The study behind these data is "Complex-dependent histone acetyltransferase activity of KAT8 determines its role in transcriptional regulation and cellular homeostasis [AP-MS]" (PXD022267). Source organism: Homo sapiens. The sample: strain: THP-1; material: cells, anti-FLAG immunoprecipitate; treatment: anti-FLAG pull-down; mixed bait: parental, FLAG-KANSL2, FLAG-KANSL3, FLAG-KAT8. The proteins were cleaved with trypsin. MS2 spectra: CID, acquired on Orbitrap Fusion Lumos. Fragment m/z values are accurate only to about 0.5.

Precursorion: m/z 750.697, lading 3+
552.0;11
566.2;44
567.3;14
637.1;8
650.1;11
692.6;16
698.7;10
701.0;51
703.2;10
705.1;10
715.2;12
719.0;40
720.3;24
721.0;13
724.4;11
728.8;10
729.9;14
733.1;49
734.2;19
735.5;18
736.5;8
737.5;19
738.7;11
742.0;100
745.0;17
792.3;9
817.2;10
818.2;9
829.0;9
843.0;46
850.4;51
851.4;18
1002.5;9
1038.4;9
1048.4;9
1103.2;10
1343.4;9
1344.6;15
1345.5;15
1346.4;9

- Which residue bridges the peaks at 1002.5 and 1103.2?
  The gap comes to 100.7. The residue that fits is threonine (T), residue mass 101.0.

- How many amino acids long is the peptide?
  A total of 17 residues.

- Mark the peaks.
  566.2: y4; 703.2: y5 +H; 817.2: y6 +N; 1002.5: y8 +GQ; 1103.2: y9 +T; 701.0: y12(2+) +PAE; 650.1: b3 +(tmtpro)-DDD; 850.4: b5 +SL; 843.0: b13(2+); 1038.4: b16(2+) +PFF; 567.3: y4 iso1; 851.4: b5 iso1

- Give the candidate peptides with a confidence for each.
  (tmtpro)-DDDSLPAETGQNHPFFR
P(correct): 99%
Next best: -